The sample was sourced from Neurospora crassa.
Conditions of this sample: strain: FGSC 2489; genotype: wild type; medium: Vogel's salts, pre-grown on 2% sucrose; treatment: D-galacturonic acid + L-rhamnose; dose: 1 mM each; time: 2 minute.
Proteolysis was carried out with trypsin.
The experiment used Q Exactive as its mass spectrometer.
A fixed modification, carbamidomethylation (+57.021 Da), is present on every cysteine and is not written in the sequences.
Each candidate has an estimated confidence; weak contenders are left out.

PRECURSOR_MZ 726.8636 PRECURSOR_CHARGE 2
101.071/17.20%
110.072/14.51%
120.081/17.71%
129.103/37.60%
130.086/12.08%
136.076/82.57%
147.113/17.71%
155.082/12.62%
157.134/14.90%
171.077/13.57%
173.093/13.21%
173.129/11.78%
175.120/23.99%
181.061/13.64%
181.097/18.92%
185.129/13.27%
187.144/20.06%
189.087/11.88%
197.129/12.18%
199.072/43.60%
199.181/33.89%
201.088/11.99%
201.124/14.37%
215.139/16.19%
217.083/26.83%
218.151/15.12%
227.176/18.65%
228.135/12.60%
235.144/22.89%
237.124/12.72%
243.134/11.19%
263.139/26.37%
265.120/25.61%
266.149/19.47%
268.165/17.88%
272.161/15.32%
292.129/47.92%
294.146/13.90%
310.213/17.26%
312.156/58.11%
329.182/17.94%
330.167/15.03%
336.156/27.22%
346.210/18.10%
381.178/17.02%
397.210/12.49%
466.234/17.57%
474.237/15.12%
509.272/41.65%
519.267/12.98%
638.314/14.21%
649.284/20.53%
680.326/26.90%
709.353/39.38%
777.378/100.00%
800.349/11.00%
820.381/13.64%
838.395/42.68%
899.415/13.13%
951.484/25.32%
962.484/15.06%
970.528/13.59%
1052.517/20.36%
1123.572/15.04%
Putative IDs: {"ESLATLEAEYQAK": "high"}
Modified residues: none
Formula: C63H101N15O24
Mass error: -1.2 ppm
Source protein: ELK domain-containing protein (NCU04826, Q7S6K9)
Organism: Neurospora crassa
Measured neutral mass: 1451.713 Da
Order taken from the database: E1-S2
Fragment matches: Imm-Q = 101.07 | y1-H2O = 129.10 | y1-NH3 = 130.09 | Imm-Y = 136.08 | y1 = 147.11 | a2 = 189.09 | b2-H2O = 199.07 | y2-NH3 = 201.12 | b2 = 217.08 | y2 = 218.15 | internal SLA = 272.16 | b3-H2O = 312.16 | y3-NH3 = 329.18 | b3 = 330.17 | y3 = 346.21 | y4 = 509.27 | y5 = 638.31 | y6 = 709.35 | y7-H2O = 820.38 | y7 = 838.40 | y8 = 951.48 | y9 = 1052.52 | y10 = 1123.57